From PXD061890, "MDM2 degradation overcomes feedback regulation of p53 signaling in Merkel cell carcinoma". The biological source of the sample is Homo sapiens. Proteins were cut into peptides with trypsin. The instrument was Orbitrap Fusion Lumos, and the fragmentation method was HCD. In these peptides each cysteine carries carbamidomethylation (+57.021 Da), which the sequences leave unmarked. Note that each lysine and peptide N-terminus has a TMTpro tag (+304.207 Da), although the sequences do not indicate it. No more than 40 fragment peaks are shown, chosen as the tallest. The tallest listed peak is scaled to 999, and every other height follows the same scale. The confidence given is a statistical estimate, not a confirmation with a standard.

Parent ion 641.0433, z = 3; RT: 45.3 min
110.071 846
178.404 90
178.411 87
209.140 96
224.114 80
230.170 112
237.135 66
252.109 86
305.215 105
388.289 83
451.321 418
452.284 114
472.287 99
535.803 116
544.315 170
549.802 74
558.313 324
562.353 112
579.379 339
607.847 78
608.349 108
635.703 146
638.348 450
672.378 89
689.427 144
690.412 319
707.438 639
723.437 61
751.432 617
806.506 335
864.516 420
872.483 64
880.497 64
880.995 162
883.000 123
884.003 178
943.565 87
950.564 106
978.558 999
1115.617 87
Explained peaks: 110.071 [imm(H)], 209.140 [HV-CO internal], 224.114 [NH-CO internal], 237.135 [HV internal], 252.109 [NH internal], 305.215 [intact tag], 451.321 [y1], 452.284 [b1], 472.287 [y5++], 549.802 [b7-NH3++], 558.313 [b7++], 562.353 [y2-NH3], 579.379 [y2], 607.847 [b8++], 608.349 [b8++ isotope], 638.348 [b3], 689.427 [y3-H2O], 690.412 [y3-NH3], 707.438 [y3], 723.437 [a4], 751.432 [b4], 806.506 [y4], 864.516 [b5], 943.565 [y5], 950.564 [a6], 978.558 [b6], 1115.617 [b7]
Candidate sequences: {"FGELLNHVQQK": "high"}
PTMs: only the fixed ones | Chemical formula: C75[13C]14H143N19[15N]4O23 | Precursor mass error: +0.1 ppm | Explained intensity: 83% | Backbone bonds with an ion: 9 of 10 | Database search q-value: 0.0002 | Source protein: Glutamine and serine-rich protein 1 (QSER1, Q2KHR3) | Position in protein: 1723-1733 | Order not fixed by the main ion series: G2-E3